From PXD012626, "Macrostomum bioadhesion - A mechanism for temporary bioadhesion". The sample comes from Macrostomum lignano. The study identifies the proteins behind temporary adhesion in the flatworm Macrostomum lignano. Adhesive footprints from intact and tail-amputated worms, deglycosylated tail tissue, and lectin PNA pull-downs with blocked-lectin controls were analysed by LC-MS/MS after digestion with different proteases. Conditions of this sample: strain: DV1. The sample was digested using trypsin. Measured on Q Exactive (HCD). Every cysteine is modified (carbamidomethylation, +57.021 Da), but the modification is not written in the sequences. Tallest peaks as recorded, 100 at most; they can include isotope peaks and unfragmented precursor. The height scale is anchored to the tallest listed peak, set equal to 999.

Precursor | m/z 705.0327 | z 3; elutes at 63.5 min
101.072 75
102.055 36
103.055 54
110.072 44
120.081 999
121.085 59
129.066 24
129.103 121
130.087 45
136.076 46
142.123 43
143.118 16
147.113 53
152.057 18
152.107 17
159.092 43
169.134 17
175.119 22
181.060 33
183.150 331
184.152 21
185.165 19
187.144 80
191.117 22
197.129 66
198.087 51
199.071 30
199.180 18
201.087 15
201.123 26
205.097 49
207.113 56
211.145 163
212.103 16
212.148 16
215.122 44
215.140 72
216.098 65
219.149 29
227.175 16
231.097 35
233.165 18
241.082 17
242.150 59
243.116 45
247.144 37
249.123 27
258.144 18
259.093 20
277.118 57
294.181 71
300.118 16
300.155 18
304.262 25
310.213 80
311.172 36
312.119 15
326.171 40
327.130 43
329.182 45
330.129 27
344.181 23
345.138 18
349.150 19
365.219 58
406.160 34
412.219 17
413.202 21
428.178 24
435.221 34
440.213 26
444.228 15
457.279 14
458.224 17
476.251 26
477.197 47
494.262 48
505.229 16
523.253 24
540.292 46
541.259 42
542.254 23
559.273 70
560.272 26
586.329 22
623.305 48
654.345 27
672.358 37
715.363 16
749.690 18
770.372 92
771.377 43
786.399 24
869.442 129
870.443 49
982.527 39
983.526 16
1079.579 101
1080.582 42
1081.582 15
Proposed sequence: LTESQLQSFPIVFEEAFK, probability 99%
Mods: none
Monoisotopic mass: 2112.0779 Da
Precursor mass error: -0.8 ppm
Explained intensity: 80%
Cleavages seen: 13 of 17
Order not fixed by the main ion series: L1-T2, S4-Q5, Q7-F9
Assignments: 101.072 is immonium Q | 102.055 is immonium E | 120.081 is immonium F | 121.085 is immonium F isotope | 129.103 is y1-H2O | 130.087 is y1-NH3 | 147.113 is y1 | 183.150 is internal PI-CO | 184.152 is internal PI-CO isotope | 187.144 is a2 | 197.129 is b2-H2O | 198.087 is internal SQ-H2O | 201.087 is internal EA | 211.145 is internal PI | 212.148 is internal PI isotope | 215.140 is b2 | 216.098 is internal SQ | 219.149 is internal VF-CO | 231.097 is internal TE | 241.082 is internal EE-H2O | 242.150 is internal QL | 247.144 is internal VF | 249.123 is internal FE-CO | 259.093 is internal EE | 277.118 is internal FE | 294.181 is y2 | 310.213 is internal PIV | 311.172 is internal SQL-H2O | 312.119 is internal EEA-H2O | 326.171 is b3-H2O | 327.130 is internal ESQ-H2O | 329.182 is internal SQL | 330.129 is internal EEA | 344.181 is b3 | 345.138 is internal ESQ | 365.219 is y3 | 406.160 is internal FEE | 413.202 is b4-H2O | 435.221 is y7^2 | 457.279 is internal FPIV | 458.224 is internal ESQL | 476.251 is y4-H2O | 477.197 is internal FEEA | 494.262 is y4 | 505.229 is internal VFEE | 540.292 is y9^2 | 541.259 is b5-H2O | 559.273 is b5 | 560.272 is b5 isotope | 623.305 is y5 | 654.345 is b6-H2O | 672.358 is b6 | 715.363 is internal PIVFEE | 770.372 is y6 | 771.377 is y6 isotope | 869.442 is y7 | 870.443 is y7 isotope | 982.527 is y8 | 983.526 is y8 isotope | 1079.579 is y9 | 1080.582 is y9 isotope | 1081.582 is y9 2nd isotope